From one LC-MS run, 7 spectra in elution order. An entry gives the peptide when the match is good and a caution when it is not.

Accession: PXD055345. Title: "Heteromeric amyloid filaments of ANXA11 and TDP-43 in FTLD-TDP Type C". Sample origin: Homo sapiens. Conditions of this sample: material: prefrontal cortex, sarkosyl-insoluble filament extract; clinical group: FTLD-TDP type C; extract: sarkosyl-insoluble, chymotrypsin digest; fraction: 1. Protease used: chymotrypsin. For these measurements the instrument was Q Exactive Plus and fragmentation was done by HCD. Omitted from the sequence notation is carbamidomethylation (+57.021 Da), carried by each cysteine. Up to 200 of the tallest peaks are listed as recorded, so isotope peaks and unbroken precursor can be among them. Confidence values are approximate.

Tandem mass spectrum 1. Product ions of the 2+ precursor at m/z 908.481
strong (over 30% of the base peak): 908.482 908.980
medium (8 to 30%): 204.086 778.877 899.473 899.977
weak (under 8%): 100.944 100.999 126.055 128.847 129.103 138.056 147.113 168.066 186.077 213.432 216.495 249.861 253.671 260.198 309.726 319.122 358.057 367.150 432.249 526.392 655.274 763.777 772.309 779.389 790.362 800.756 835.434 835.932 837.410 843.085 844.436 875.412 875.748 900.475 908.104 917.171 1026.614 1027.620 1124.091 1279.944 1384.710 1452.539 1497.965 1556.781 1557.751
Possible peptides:
  RIKKSIQGDGEGDGDLK (0.90)
Cleavages seen: 5 of 16; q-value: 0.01; Order taken from the database: R1-K4, S5-D9, G10-D13, G14-D15
Peak labels:
m/z 129.103: y1-H2O
m/z 147.113: y1
m/z 260.198: y2
m/z 432.249: y4
m/z 526.392: b4
m/z 778.877: b15++
m/z 790.362: y8
m/z 835.434: b16++
m/z 835.932: b16++ 13C
m/z 899.473: prec-H2O++
m/z 899.977: prec-H2O++ 13C
m/z 900.475: prec-H2O++ 13C2
m/z 908.482: prec++
m/z 908.980: prec++ 13C
m/z 1026.614: b9
m/z 1027.620: b9 13C
m/z 1384.710: b13
m/z 1556.781: b15

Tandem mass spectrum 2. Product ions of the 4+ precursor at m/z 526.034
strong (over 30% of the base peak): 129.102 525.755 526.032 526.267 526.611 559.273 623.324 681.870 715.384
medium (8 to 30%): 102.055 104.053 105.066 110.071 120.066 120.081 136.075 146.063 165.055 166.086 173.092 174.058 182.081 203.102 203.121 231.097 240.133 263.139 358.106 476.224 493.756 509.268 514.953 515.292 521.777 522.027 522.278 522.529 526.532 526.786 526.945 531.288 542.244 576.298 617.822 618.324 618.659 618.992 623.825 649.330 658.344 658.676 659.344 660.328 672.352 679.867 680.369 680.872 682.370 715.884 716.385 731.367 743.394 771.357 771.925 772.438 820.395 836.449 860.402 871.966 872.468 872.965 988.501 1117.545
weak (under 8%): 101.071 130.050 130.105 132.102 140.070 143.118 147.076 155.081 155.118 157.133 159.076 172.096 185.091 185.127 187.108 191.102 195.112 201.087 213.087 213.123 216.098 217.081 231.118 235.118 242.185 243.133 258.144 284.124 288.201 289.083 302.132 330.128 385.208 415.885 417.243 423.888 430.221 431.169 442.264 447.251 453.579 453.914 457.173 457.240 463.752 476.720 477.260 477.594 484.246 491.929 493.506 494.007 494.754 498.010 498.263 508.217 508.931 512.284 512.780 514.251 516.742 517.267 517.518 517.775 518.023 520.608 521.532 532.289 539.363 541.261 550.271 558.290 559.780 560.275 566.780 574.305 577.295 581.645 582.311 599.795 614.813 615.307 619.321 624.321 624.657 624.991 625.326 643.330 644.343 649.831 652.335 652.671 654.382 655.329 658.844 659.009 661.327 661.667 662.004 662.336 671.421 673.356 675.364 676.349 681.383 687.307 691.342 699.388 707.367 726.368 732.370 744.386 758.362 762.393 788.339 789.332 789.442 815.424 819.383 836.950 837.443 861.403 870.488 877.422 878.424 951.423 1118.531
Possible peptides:
  KTEAEIALKEKEAENERL (0.99)
Cleavages seen: 16 of 17; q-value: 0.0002; Order taken from the database: T2-E3
Peak labels:
m/z 102.055: imm E
m/z 132.102: y1
m/z 213.123: b2-NH3
m/z 284.124: int. TEA-H2O
m/z 288.201: y2
m/z 302.132: int. TEA
m/z 330.128: int. EAE
m/z 385.208: int. AEIA
m/z 415.885: y10+++
m/z 417.243: y3
m/z 442.264: int. ALKE
m/z 453.579: y11+++
m/z 453.914: y11+++ 13C
m/z 477.260: y12+++
m/z 477.594: y12+++ 13C
m/z 494.007: y17++++
m/z 514.953: y13+++
m/z 515.292: y13+++ 13C
m/z 521.532: prec-H2O++++
m/z 521.777: prec-NH3++++
m/z 522.027: prec-NH3++++ 13C
m/z 522.278: prec-NH3++++ 13C2
m/z 522.529: prec-NH3++++ 13C3
m/z 526.032: prec++++
m/z 531.288: y4
m/z 532.289: y4 13C
m/z 541.261: b5-H2O
m/z 542.244: b5-NH3
m/z 550.271: y9-H2O++
m/z 559.273: b5
m/z 560.275: b5 13C
m/z 581.645: y15+++
m/z 614.813: y10-NH3++
m/z 623.324: y10++
m/z 623.825: y10++ 13C
m/z 624.321: y10++ 13C2
m/z 655.329: b6-NH3
m/z 658.344: y17+++
m/z 658.676: y17+++ 13C
m/z 659.009: y17+++ 13C2
m/z 659.344: y17+++ 13C3
m/z 660.328: y5
m/z 661.327: y5 13C
m/z 672.352: b6
m/z 673.356: b6 13C
m/z 679.867: y11++
m/z 680.369: y11++ 13C
m/z 680.872: y11++ 13C2
m/z 715.384: y12++
m/z 715.884: y12++ 13C
m/z 716.385: y12++ 13C2
m/z 726.368: b7-NH3
m/z 731.367: y6
m/z 732.370: y6 13C
m/z 743.394: b7
m/z 771.925: y13++
m/z 836.449: y14++
m/z 836.950: y14++ 13C
m/z 860.402: y7
m/z 861.403: y7 13C
m/z 871.966: y15++
m/z 872.468: y15++ 13C
m/z 872.965: y15++ 13C2
m/z 988.501: y8
m/z 1117.545: y9

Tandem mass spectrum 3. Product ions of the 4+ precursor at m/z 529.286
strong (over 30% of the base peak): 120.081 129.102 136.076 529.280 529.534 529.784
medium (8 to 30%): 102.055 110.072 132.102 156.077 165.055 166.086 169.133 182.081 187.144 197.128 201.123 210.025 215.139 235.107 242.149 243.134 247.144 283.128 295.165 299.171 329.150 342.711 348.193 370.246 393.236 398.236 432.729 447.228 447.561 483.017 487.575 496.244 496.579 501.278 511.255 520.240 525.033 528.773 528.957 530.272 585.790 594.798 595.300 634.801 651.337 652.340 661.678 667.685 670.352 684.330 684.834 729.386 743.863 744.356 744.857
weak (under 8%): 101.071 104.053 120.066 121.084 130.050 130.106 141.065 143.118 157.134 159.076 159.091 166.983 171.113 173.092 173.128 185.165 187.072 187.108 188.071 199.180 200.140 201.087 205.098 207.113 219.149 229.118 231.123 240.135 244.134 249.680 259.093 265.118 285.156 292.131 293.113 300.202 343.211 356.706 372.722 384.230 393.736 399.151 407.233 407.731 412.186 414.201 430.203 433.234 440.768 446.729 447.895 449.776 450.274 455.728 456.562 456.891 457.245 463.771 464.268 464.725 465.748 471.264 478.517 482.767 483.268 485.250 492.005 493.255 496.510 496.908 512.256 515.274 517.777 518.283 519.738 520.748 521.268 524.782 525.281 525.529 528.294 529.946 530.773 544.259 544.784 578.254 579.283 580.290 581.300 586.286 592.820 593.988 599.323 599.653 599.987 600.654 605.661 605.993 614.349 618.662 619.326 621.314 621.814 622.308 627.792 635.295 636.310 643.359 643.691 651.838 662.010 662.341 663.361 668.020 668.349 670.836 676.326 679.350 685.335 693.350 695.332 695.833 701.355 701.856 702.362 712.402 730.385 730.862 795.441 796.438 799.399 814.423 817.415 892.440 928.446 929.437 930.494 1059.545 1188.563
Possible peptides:
  ADKRQITIEEGEQRAKEL (0.99)
Cleavages seen: 12 of 17; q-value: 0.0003; Order taken from the database: A1-D2, K3-R4, Q13-K16
Peak labels:
m/z 101.071: imm Q
m/z 102.055: imm E
m/z 132.102: y1
m/z 159.076: a2
m/z 187.072: b2
m/z 243.134: y2-H2O
m/z 348.193: b6-NH3++
m/z 356.706: b6++
m/z 372.722: y6++
m/z 407.233: b7++
m/z 407.731: b7++ 13C
m/z 457.245: y8-NH3++
m/z 463.771: b8++
m/z 465.748: y8++
m/z 471.264: b4
m/z 482.767: y16++++
m/z 483.017: y16++++ 13C
m/z 483.268: y16++++ 13C2
m/z 521.268: y9-H2O++
m/z 524.782: prec-H2O++++
m/z 525.033: prec-NH3++++
m/z 525.281: prec-NH3++++ 13C
m/z 525.529: prec-NH3++++ 13C2
m/z 585.790: y10-H2O++
m/z 592.820: b10++
m/z 594.798: y10++
m/z 595.300: y10++ 13C
m/z 599.323: b5
m/z 618.662: b16+++
m/z 621.314: b11++
m/z 621.814: b11++ 13C
m/z 643.359: y16+++
m/z 643.691: y16+++ 13C
m/z 651.337: y11++
m/z 651.838: y11++ 13C
m/z 652.340: y11++ 13C2
m/z 661.678: b17+++
m/z 662.010: b17+++ 13C
m/z 662.341: b17+++ 13C2
m/z 693.350: y12-NH3++
m/z 701.856: y12++
m/z 702.362: y12++ 13C
m/z 712.402: b6
m/z 795.441: b7-H2O
m/z 796.438: b7-H2O 13C
m/z 930.494: y8
m/z 1059.545: y9
m/z 1188.563: y10

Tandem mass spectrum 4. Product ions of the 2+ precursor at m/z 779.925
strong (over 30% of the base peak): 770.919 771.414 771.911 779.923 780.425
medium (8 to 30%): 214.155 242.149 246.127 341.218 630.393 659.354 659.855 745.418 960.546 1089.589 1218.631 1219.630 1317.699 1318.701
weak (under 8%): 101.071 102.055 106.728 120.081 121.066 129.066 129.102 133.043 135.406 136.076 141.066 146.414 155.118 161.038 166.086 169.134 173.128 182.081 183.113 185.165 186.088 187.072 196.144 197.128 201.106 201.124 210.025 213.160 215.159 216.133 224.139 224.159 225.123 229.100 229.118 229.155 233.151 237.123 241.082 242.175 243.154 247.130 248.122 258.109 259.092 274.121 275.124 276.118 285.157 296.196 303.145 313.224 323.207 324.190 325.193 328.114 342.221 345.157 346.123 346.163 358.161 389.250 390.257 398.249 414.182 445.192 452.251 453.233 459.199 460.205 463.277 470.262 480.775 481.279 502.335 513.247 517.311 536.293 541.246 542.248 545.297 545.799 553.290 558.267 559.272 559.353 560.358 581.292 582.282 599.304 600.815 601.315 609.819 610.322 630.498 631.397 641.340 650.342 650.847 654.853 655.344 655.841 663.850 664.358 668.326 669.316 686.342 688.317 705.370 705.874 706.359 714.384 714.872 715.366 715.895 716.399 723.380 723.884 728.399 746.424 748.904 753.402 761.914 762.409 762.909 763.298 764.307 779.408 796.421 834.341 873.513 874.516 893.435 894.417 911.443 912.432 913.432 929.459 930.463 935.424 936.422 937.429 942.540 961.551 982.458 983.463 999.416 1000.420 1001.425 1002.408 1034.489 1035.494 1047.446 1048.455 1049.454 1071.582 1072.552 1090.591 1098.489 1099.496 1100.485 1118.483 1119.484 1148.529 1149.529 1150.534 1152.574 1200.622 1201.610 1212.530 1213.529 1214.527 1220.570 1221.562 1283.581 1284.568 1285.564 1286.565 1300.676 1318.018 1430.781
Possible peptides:
  QLVEESKDAGIRTL (0.99)
Cleavages seen: 12 of 13; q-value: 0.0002; Order taken from the database: T13-L14
Peak labels:
m/z 101.071: a1
m/z 102.055: imm E
m/z 129.066: int. AG
m/z 185.165: int. LV-CO
m/z 187.072: int. DA
m/z 201.124: int. VE-CO
m/z 213.160: int. LV
m/z 214.155: a2
m/z 215.159: a2 13C
m/z 216.133: int. SK
m/z 224.139: b2-H2O
m/z 225.123: b2-NH3
m/z 229.118: int. VE
m/z 233.151: y2
m/z 241.082: int. EE-H2O
m/z 242.149: b2
m/z 243.154: b2 13C
m/z 259.092: int. EE
m/z 313.224: a3
m/z 323.207: b3-H2O
m/z 324.190: b3-NH3
m/z 325.193: b3-NH3 13C
m/z 328.114: int. EES-H2O
m/z 341.218: b3
m/z 342.221: b3 13C
m/z 346.123: int. EES
m/z 358.161: int. VEE
m/z 389.250: y3
m/z 390.257: y3 13C
m/z 398.249: int. AGIR
m/z 445.192: int. VEES
m/z 452.251: b4-H2O
m/z 453.233: b4-NH3
m/z 460.205: int. ESKD
m/z 470.262: b4
m/z 480.775: y9++
m/z 481.279: y9++ 13C
m/z 502.335: y4
m/z 536.293: y10-H2O++
m/z 545.297: y10++
m/z 545.799: y10++ 13C
m/z 559.353: y5
m/z 560.358: y5 13C
m/z 581.292: b5-H2O
m/z 582.282: b5-NH3
m/z 599.304: b5
m/z 600.815: y11-H2O++
m/z 601.315: y11-H2O++ 13C
m/z 609.819: y11++
m/z 610.322: y11++ 13C
m/z 630.393: y6
m/z 631.397: y6 13C
m/z 650.342: y12-H2O++
m/z 650.847: y12-H2O++ 13C
m/z 654.853: b12-H2O++
m/z 655.344: b12-NH3++
m/z 655.841: b12-NH3++ 13C
m/z 659.354: y12++
m/z 659.855: y12++ 13C
m/z 663.850: b12++
m/z 668.326: b6-H2O
m/z 705.370: b13-H2O++
m/z 705.874: b13-H2O++ 13C
m/z 715.895: y13++
m/z 716.399: y13++ 13C
m/z 728.399: y7-NH3
m/z 745.418: y7
m/z 746.424: y7 13C
m/z 770.919: prec-H2O++
m/z 771.414: prec-NH3++
m/z 771.911: prec-NH3++ 13C
m/z 779.923: prec++
m/z 780.425: prec++ 13C
m/z 796.421: b7-H2O
m/z 873.513: y8
m/z 874.516: y8 13C
m/z 911.443: b8-H2O
m/z 912.432: b8-NH3
m/z 913.432: b8-NH3 13C
m/z 929.459: b8
m/z 930.463: b8 13C
m/z 942.540: y9-H2O
m/z 960.546: y9
m/z 961.551: y9 13C
m/z 983.463: b9-NH3
m/z 1071.582: y10-H2O
m/z 1072.552: y10-NH3
m/z 1089.589: y10
m/z 1090.591: y10 13C
m/z 1200.622: y11-H2O
m/z 1201.610: y11-NH3
m/z 1218.631: y11
m/z 1219.630: y11 13C
m/z 1300.676: y12-NH3
m/z 1317.699: y12
m/z 1318.701: y12 13C
m/z 1430.781: y13

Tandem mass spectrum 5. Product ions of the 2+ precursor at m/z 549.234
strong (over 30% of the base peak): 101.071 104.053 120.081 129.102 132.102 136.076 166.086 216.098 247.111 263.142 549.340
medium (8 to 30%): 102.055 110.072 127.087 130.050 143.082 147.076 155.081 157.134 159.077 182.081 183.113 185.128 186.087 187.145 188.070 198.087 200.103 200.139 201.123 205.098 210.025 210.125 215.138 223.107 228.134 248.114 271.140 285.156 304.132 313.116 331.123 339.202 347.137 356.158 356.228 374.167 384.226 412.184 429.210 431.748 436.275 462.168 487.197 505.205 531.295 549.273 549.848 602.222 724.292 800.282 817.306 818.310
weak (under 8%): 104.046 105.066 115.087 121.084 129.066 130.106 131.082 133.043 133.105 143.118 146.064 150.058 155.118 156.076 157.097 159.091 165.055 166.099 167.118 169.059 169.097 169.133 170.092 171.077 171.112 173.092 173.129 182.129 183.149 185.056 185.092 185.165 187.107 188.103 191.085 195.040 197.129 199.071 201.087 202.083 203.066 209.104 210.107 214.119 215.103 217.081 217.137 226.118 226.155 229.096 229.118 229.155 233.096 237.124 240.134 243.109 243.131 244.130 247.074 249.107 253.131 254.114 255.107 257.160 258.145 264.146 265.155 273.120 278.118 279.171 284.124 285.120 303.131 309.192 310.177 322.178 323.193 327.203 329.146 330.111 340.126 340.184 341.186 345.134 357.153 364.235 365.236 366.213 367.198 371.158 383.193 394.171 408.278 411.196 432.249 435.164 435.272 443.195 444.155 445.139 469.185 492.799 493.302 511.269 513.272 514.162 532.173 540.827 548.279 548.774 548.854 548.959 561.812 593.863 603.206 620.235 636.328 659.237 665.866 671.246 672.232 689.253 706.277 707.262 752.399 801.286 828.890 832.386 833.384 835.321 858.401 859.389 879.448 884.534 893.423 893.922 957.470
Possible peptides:
  ASNTMDSQML (0.99)
Cleavages seen: 8 of 9; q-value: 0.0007; Order taken from the database: A1-S2
Peak labels:
m/z 101.071: imm Q
m/z 104.053: imm M
m/z 131.082: a2
m/z 132.102: y1
m/z 133.105: y1 13C
m/z 159.077: b2
m/z 255.107: b3-H2O
m/z 263.142: y2
m/z 264.146: y2 13C
m/z 273.120: b3
m/z 285.120: int. SNT-H2O
m/z 303.131: int. SNT
m/z 313.116: int. DSQ-H2O
m/z 331.123: int. DSQ
m/z 347.137: int. NTM
m/z 356.158: b4-H2O
m/z 374.167: b4
m/z 462.168: int. NTMD
m/z 487.197: b5-H2O
m/z 505.205: b5
m/z 602.222: b6-H2O
m/z 603.206: b6-NH3
m/z 620.235: b6
m/z 689.253: b7-H2O
m/z 707.262: b7
m/z 724.292: y6
m/z 817.306: b8-H2O
m/z 818.310: b8-H2O 13C
m/z 835.321: b8

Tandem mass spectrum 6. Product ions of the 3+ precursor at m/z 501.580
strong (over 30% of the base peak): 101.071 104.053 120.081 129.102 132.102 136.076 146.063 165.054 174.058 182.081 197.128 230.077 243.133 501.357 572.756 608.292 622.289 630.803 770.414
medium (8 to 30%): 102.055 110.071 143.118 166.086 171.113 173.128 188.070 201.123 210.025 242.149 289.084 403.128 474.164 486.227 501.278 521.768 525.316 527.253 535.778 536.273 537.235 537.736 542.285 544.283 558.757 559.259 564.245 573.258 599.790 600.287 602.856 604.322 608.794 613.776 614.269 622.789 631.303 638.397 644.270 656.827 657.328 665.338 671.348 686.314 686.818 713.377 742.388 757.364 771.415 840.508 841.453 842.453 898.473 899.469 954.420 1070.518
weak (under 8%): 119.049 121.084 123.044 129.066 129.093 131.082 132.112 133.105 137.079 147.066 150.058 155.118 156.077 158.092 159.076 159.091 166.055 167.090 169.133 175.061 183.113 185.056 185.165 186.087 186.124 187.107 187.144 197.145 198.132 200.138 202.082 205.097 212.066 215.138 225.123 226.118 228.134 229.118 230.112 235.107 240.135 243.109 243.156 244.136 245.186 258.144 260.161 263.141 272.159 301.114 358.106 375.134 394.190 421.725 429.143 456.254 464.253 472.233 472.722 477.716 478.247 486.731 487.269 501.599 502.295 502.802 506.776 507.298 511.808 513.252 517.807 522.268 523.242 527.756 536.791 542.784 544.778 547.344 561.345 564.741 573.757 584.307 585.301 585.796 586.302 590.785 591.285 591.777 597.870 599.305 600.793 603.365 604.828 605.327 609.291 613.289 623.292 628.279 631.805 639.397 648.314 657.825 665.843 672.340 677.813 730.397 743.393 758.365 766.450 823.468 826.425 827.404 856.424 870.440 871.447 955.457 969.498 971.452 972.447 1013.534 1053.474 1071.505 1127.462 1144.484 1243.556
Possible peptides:
  (+42.01)-MDNAGKEREAVQL (0.99)
Cleavages seen: 9 of 12; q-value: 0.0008; Order taken from the database: G5-R8
Peak labels:
m/z 101.071: imm Q
m/z 102.055: imm E
m/z 104.053: imm M
m/z 132.102: y1
m/z 133.105: y1 13C
m/z 146.063: a1
m/z 147.066: a1 13C
m/z 174.058: b1
m/z 175.061: b1 13C
m/z 242.149: y2-H2O
m/z 243.109: int. NAG
m/z 243.133: y2-NH3
m/z 244.136: y2-NH3 13C
m/z 260.161: y2
m/z 289.084: b2
m/z 301.114: int. DNA
m/z 375.134: a3
m/z 403.128: b3
m/z 456.254: int. REAV
m/z 472.722: b8++
m/z 474.164: b4
m/z 486.227: int. EREA
m/z 506.776: y9-NH3++
m/z 537.235: b9++
m/z 537.736: b9++ 13C
m/z 542.285: y5-NH3
m/z 564.245: b10-NH3++
m/z 572.756: b10++
m/z 573.258: b10++ 13C
m/z 573.757: b10++ 13C2
m/z 613.289: b11-H2O++
m/z 613.776: b11-NH3++
m/z 622.289: b11++
m/z 622.789: b11++ 13C
m/z 623.292: b11++ 13C2
m/z 656.827: y12-NH3++
m/z 657.328: y12-NH3++ 13C
m/z 657.825: y12-NH3++ 13C2
m/z 665.338: y12++
m/z 665.843: y12++ 13C
m/z 677.813: b12-NH3++
m/z 686.314: b12++
m/z 686.818: b12++ 13C
m/z 1127.462: b10-NH3
m/z 1243.556: b11

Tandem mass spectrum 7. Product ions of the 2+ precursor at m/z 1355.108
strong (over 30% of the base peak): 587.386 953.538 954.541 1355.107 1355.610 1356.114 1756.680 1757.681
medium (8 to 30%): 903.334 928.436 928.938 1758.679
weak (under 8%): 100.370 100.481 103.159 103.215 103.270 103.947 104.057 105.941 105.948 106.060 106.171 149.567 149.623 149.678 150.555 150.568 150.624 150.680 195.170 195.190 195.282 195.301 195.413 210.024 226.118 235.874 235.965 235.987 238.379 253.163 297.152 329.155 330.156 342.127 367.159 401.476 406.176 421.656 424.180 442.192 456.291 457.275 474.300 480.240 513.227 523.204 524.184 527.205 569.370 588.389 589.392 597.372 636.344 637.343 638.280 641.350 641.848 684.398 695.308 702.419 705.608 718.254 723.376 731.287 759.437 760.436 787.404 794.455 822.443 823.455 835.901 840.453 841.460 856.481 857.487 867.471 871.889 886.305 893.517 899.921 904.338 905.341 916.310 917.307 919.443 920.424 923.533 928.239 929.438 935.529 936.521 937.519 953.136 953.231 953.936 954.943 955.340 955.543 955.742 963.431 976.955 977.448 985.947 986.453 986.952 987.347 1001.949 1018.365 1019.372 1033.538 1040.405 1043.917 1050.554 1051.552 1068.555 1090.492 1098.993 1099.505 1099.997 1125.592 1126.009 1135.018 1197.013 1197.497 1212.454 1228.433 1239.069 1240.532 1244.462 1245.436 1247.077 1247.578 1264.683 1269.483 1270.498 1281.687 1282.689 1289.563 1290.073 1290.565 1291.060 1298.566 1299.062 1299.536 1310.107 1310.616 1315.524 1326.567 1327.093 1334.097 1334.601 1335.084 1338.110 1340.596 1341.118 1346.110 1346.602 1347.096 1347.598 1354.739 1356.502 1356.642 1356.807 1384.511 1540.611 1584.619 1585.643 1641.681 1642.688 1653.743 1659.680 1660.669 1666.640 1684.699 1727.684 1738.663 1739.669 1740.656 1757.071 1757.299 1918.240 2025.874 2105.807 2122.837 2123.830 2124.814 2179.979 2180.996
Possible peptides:
  (+42.01)-SSPQAPEDGQGCGDRGDPPGDLRSVL (0.60)
  something unlisted (0.40)
Peak labels:
m/z 226.118: int. PQ
m/z 297.152: int. PQA
m/z 329.155: int. GDR
m/z 330.156: int. GDR 13C
m/z 342.127: int. PED
m/z 367.159: int. GDPP
m/z 424.180: b4-H2O
m/z 442.192: b4
m/z 456.291: y4-H2O
m/z 457.275: y4-NH3
m/z 474.300: y4
m/z 480.240: int. PPGDL
m/z 513.227: b5
m/z 527.205: int. PEDGQ
m/z 569.370: y5-H2O
m/z 587.386: y5
m/z 588.389: y5 13C
m/z 589.392: y5 13C2
m/z 636.344: int. PPGDLR
m/z 637.343: int. PPGDLR 13C
m/z 638.280: int. PQAPED
m/z 684.398: y6-H2O
m/z 759.437: y7
m/z 760.436: y7 13C
m/z 835.901: y16++
m/z 856.481: y8
m/z 857.487: y8 13C
m/z 899.921: y17++
m/z 928.436: y18++
m/z 928.938: y18++ 13C
m/z 929.438: y18++ 13C2
m/z 935.529: y9-H2O
m/z 936.521: y9-NH3
m/z 937.519: y9-NH3 13C
m/z 953.538: y9
m/z 954.541: y9 13C
m/z 955.543: y9 13C2
m/z 985.947: y19++
m/z 986.453: y19++ 13C
m/z 986.952: y19++ 13C2
m/z 1050.554: y10-H2O
m/z 1051.552: y10-H2O 13C
m/z 1068.555: y10
m/z 1090.492: y21-NH3++
m/z 1098.993: y21++
m/z 1125.592: y11
m/z 1126.009: y22-NH3++
m/z 1247.077: y24++
m/z 1281.687: y12
m/z 1282.689: y12 13C
m/z 1289.563: b25++
m/z 1290.073: b25++ 13C
m/z 1290.565: b25++ 13C2
m/z 1291.060: b25++ 13C3
m/z 1346.110: prec-H2O++
m/z 1346.602: prec-NH3++
m/z 1347.096: prec-NH3++ 13C
m/z 1347.598: prec-NH3++ 13C2
m/z 1355.107: prec++
m/z 1355.610: prec++ 13C
m/z 1356.114: prec++ 13C2
m/z 1584.619: b15
m/z 1738.663: b17-H2O
m/z 1739.669: b17-H2O 13C
m/z 1756.680: b17
m/z 1757.681: b17 13C
m/z 1758.679: b17 13C2
m/z 2105.807: b21-NH3
m/z 2122.837: b21
m/z 2123.830: b21 13C